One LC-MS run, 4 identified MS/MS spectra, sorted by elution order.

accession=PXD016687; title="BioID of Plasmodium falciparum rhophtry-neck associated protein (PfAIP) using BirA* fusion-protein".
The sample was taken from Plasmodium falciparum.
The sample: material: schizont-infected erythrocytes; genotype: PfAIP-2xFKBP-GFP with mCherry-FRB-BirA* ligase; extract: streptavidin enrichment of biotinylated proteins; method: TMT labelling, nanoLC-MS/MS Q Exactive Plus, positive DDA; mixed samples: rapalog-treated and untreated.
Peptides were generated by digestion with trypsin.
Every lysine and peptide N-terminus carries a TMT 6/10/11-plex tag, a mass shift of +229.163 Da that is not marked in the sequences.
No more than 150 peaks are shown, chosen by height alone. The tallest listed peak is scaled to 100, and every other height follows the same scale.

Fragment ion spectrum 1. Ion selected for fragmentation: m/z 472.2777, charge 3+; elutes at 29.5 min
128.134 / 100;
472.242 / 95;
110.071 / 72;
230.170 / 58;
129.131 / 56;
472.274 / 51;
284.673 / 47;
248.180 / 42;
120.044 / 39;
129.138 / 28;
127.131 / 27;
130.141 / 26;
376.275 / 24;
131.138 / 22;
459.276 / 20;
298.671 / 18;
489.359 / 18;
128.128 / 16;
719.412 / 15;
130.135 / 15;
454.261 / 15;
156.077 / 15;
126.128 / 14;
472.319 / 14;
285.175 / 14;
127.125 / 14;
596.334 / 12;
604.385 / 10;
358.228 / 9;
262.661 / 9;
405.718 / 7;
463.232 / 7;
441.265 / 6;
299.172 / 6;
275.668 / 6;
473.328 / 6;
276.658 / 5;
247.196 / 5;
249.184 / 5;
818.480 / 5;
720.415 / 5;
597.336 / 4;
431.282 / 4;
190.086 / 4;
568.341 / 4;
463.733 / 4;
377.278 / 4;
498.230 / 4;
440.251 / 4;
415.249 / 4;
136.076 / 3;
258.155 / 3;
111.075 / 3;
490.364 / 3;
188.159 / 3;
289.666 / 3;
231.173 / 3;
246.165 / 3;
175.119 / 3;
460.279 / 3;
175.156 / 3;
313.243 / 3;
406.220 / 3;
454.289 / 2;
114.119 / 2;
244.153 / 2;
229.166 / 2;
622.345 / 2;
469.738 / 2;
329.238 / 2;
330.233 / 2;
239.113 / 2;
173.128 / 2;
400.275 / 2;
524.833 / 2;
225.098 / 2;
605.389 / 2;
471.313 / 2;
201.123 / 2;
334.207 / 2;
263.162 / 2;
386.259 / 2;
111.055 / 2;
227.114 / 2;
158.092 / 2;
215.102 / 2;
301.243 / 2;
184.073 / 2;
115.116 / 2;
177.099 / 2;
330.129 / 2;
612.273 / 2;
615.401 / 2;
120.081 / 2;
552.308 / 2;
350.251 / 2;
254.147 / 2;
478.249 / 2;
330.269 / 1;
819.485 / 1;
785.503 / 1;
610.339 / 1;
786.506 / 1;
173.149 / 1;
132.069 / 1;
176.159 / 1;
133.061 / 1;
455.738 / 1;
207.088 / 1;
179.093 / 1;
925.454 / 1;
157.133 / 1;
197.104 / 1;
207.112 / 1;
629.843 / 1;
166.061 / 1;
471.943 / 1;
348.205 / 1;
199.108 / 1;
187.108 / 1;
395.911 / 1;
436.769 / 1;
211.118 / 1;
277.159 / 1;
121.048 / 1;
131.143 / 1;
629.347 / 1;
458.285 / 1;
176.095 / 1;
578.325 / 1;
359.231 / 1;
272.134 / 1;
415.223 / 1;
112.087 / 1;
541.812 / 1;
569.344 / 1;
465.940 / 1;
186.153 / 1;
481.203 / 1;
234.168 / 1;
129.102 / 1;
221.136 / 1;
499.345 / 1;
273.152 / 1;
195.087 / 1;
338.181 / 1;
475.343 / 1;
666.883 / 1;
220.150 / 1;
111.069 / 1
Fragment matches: 110.07: imm(H); 111.08: imm(H) iso1; 126.13: tag reporter; 127.13: tag reporter; 127.13: tag reporter; 128.13: tag reporter; 128.13: tag reporter; 129.13: tag reporter; 129.14: tag reporter; 130.14: tag reporter; 130.14: tag reporter; 131.14: tag reporter; 131.14: tag reporter; 230.17: cleaved tag; 231.17: cleaved tag iso1; 289.67: b3-18^2+; 298.67: b3^2+; 299.17: b3^2+ iso1; 330.13: int. VDD; 330.23: a1; 338.18: int. THV; 348.21: b4^2+; 358.23: b1; 359.23: b1 iso1; 376.28: y1; 377.28: y1 iso1; 405.72: b5^2+; 406.22: b5^2+ iso1; 431.28: a2; 441.27: b2-18; 459.28: b2; 460.28: b2 iso1; 463.23: b6^2+; 463.73: b6^2+ iso1; 465.94: precursor-18^3+; 471.94: precursor^3+; 472.27: precursor^3+ iso1; 489.36: y2; 490.36: y2 iso1; 568.34: a3; 569.34: a3 iso1; 578.33: b3-18; 596.33: b3; 597.34: b3 iso1; 604.39: y3; 605.39: y3 iso1; 719.41: y4; 720.42: y4 iso1; 818.48: y5; 819.49: y5 iso1; 925.45: b6
Putative peptide: QTHVDDIK via the M+1 peak (high)
Neutral mass: 1413.811 Da (M+1 peak)
Order not shown by the fragments: none

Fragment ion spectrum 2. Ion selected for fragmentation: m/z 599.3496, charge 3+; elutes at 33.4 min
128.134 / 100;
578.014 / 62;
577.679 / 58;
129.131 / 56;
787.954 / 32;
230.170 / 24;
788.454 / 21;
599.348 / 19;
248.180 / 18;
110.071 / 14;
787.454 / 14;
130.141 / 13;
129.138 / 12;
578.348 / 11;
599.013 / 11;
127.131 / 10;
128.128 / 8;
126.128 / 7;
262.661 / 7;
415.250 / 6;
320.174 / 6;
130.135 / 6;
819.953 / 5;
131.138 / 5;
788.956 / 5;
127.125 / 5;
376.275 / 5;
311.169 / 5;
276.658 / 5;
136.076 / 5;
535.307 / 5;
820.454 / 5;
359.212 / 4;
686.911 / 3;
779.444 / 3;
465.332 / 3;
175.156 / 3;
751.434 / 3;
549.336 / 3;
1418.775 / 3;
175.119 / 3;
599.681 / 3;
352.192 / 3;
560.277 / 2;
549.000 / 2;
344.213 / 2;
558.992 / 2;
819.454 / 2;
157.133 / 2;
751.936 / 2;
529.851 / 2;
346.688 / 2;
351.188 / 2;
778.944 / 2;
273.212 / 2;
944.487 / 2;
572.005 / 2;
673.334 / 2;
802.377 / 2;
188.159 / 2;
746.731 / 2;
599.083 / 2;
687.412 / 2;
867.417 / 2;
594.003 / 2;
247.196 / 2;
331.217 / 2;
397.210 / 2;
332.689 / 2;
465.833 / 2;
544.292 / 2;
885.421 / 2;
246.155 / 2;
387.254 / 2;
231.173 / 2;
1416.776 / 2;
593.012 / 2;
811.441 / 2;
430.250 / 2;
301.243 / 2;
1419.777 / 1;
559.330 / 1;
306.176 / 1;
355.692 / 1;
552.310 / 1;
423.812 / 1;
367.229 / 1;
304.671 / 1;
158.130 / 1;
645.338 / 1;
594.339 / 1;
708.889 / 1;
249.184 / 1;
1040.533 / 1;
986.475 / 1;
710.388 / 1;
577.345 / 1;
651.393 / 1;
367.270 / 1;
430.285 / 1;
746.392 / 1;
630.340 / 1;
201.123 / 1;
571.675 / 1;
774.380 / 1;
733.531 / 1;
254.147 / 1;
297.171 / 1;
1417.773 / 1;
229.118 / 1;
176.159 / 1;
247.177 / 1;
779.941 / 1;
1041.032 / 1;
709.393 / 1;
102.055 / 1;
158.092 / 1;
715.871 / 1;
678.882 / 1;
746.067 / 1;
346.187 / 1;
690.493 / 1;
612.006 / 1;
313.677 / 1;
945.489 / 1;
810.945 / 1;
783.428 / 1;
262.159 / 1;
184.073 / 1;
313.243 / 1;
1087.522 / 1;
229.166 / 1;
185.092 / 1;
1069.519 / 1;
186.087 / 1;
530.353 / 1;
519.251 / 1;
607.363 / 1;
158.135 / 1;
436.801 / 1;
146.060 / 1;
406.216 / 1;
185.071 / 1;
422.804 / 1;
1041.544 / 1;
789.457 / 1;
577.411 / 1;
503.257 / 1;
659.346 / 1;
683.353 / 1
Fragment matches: 102.06: imm(E); 126.13: tag reporter; 127.13: tag reporter; 127.13: tag reporter; 128.13: tag reporter; 128.13: tag reporter; 129.13: tag reporter; 129.14: tag reporter; 130.14: tag reporter; 130.14: tag reporter; 131.14: tag reporter; 230.17: cleaved tag; 231.17: cleaved tag iso1; 331.22: a1; 359.21: b1; 367.27: y2^2+; 376.28: y1; 423.81: y3^2+; 430.25: b2; 544.29: b3; 577.68: precursor-64^3+; 578.01: precursor-64^3+ iso1; 578.35: precursor-64^3+ iso2; 593.01: precursor-18^3+; 599.01: precursor^3+; 599.35: precursor^3+ iso1; 599.68: precursor^3+ iso2; 645.34: a4; 673.33: b4; 710.39: b8^2+; 733.53: y2; 774.38: a5; 802.38: b5
Putative peptide: EANEEM[Oxidation]IKK via the M+1 peak (fairly high)
Neutral mass: 1795.027 Da (M+1 peak)
Order not shown by the fragments: none

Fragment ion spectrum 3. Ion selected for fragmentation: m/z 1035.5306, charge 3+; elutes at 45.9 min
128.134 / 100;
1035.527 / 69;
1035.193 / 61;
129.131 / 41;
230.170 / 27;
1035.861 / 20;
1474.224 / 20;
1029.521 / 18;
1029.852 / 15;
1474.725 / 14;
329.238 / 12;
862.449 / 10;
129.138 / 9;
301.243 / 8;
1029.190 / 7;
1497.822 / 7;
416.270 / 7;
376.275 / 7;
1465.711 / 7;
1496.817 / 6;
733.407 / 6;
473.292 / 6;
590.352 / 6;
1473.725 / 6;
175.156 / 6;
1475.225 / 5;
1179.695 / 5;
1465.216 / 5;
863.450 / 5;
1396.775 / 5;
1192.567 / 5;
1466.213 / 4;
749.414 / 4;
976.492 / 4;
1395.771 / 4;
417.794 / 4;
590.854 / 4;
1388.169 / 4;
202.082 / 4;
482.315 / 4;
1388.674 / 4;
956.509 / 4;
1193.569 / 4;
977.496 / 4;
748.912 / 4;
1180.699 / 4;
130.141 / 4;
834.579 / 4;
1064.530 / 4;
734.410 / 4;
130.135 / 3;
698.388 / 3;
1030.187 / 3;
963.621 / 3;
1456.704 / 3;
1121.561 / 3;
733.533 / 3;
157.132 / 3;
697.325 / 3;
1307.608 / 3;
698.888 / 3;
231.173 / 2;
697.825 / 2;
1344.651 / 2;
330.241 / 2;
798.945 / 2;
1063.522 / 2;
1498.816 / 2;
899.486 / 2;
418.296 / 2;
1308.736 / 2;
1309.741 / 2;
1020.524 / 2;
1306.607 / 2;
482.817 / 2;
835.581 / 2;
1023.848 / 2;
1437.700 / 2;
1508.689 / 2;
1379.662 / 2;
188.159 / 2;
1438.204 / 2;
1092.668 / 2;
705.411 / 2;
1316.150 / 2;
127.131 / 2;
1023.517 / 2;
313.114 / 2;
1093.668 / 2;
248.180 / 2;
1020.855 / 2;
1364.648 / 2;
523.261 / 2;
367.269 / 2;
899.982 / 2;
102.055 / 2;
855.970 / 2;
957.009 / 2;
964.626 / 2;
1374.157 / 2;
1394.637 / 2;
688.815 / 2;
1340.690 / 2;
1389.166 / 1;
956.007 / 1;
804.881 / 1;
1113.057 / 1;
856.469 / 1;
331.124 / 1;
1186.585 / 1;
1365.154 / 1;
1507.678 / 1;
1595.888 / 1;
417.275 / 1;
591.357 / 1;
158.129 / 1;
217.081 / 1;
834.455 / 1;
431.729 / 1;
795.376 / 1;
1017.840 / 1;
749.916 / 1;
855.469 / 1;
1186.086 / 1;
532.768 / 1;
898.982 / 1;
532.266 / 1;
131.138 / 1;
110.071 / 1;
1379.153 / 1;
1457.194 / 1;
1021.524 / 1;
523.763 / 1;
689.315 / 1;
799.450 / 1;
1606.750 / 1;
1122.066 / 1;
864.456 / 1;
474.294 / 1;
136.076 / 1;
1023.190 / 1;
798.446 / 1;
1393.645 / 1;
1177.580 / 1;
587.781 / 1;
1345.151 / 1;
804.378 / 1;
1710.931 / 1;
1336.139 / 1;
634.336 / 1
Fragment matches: 102.06: imm(E); 127.13: tag reporter; 128.13: tag reporter; 129.13: tag reporter; 129.14: tag reporter; 130.14: tag reporter; 130.14: tag reporter; 131.14: tag reporter; 136.08: imm(Y); 202.08: int. NS; 217.08: int. SE; 230.17: cleaved tag; 231.17: cleaved tag iso1; 301.24: a1; 313.11: int. ENS-18; 329.24: b1; 330.24: b1 iso1; 331.12: int. ENS; 367.27: y2^2+; 376.28: y1; 416.27: b2; 417.28: b2 iso1; 417.79: y3^2+; 418.30: y3^2+ iso1; 473.29: b3; 474.29: b3 iso1; 482.32: y4^2+; 482.82: y4^2+ iso1; 590.35: y6^2+; 590.85: y6^2+ iso1; 591.36: y6^2+ iso2; 698.39: y8^2+; 698.89: y8^2+ iso1; 705.41: a5; 733.41: b5; 733.53: y2; 734.41: b5 iso1; 748.91: y9^2+; 749.41: y9^2+ iso1; 749.92: y9^2+ iso2; 798.45: y10^2+; 798.95: y10^2+ iso1; 799.45: y10^2+ iso2; 834.46: a6; 834.58: y3; 835.58: y3 iso1; 855.47: y11^2+; 855.97: y11^2+ iso1; 856.47: y11^2+ iso2; 862.45: b6; 863.45: b6 iso1; 864.46: b6 iso2; 898.98: y12^2+; 899.49: y12^2+ iso1; 899.98: y12^2+ iso2; 956.01: y13^2+; 956.51: y13^2+ iso1; 957.01: y13^2+ iso2; 963.62: y4; 964.63: y4 iso1; 976.49: b7; 977.50: b7 iso1; 1020.52: y14^2+; 1029.19: precursor-17^3+; 1029.52: precursor-17^3+ iso1; 1029.85: precursor-17^3+ iso2; 1030.19: precursor-17^3+ iso3; 1035.53: a8; 1063.52: b8; 1064.53: b8 iso1; 1092.67: y5; 1093.67: y5 iso1; 1179.70: y6; 1180.70: y6 iso1; 1192.57: b9; 1193.57: b9 iso1; 1306.61: b10; 1307.61: b10 iso1; 1308.74: y7; 1309.74: y7 iso1; 1379.15: y21-17^2+; 1379.66: y21-17^2+ iso1; 1393.65: b11; 1394.64: b11 iso1; 1395.77: y8; 1396.78: y8 iso1; 1496.82: y9; 1497.82: y9 iso1; 1498.82: y9 iso2; 1507.68: b12; 1508.69: b12 iso1; 1595.89: y10; 1606.75: b13
Putative peptide: VSGPYENSENSNVTSESEETKK via the M+2 peak (fairly high)
Neutral mass: 3103.570 Da (M+2 peak)
Order not shown by the fragments: P4-Y5

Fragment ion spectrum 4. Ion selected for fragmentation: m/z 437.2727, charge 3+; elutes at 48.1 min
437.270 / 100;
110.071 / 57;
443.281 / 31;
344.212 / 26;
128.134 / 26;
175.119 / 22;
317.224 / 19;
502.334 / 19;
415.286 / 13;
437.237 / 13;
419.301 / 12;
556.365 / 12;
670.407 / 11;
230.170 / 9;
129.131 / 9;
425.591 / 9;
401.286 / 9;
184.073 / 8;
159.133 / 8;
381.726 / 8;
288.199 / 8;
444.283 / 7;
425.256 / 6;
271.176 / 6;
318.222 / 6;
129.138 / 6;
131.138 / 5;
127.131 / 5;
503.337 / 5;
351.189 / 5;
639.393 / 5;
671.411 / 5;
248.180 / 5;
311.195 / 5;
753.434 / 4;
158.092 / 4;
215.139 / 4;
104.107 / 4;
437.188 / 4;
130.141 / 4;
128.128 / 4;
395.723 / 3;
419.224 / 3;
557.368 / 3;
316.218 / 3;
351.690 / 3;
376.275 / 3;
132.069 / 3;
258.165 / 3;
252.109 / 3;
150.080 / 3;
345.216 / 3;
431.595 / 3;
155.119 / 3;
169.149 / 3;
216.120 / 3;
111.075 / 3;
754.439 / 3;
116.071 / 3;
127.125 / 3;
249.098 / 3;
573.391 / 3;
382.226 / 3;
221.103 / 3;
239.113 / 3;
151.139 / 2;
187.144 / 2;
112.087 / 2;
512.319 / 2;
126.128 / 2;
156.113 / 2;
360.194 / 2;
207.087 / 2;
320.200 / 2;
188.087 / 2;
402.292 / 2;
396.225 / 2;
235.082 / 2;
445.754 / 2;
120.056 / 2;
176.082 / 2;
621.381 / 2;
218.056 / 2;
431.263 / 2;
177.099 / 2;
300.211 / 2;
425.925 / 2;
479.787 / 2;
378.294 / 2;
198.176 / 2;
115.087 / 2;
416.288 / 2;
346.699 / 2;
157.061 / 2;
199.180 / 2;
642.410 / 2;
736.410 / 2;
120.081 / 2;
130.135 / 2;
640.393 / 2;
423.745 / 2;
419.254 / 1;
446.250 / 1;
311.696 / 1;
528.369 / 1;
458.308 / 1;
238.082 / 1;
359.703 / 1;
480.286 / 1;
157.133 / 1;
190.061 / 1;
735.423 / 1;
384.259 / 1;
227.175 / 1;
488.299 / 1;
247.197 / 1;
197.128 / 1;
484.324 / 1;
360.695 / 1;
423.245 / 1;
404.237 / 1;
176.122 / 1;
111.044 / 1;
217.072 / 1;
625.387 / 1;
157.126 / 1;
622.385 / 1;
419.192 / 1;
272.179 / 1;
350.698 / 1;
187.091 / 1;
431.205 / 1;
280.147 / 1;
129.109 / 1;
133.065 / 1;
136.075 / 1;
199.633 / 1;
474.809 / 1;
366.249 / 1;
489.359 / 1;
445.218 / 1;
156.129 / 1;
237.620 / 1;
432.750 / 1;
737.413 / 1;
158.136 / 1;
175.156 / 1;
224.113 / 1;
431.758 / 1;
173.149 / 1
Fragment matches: 110.07: imm(H); 111.08: imm(H) iso1; 112.09: imm(R-17); 126.13: tag reporter; 127.13: tag reporter; 127.13: tag reporter; 128.13: tag reporter; 128.13: tag reporter; 129.13: tag reporter; 129.14: tag reporter; 130.14: tag reporter; 130.14: tag reporter; 131.14: tag reporter; 158.09: y1-17; 175.12: y1; 176.12: y1 iso1; 187.14: int. TL-28; 197.13: int. TL-18; 199.18: int. LL-28; 215.14: int. TL; 221.10: int. HT-18; 224.11: int. NH-28; 227.18: int. LL; 230.17: cleaved tag; 239.11: int. HT; 252.11: int. NH; 271.18: y2-17; 272.18: y2-17 iso1; 311.20: y5-18^2+; 311.70: y5-18^2+ iso1; 316.22: a1; 320.20: y5^2+; 344.21: b1; 345.22: b1 iso1; 384.26: y3-17; 395.72: b5-17^2+; 396.23: b5-17^2+ iso1; 401.29: y3; 402.29: y3 iso1; 404.24: b5^2+; 415.29: a2; 416.29: a2 iso1; 431.26: precursor-17^3+; 431.60: precursor-17^3+ iso1; 443.28: b2; 444.28: b2 iso1; 445.75: b6-18^2+; 446.25: b6-17^2+; 484.32: y4-18; 502.33: y4; 503.34: y4 iso1; 528.37: a3; 556.37: b3; 557.37: b3 iso1; 621.38: y5-18; 622.39: y5-18 iso1; 639.39: y5; 640.39: y5 iso1; 642.41: a4; 670.41: b4; 671.41: b4 iso1; 735.42: y6-18; 736.41: y6-17; 737.41: y6-17 iso1; 753.43: y6; 754.44: y6 iso1
Putative peptide: NVINHTLLR via the M+1 peak (high)
Neutral mass: 1308.796 Da (M+1 peak)
Order not shown by the fragments: none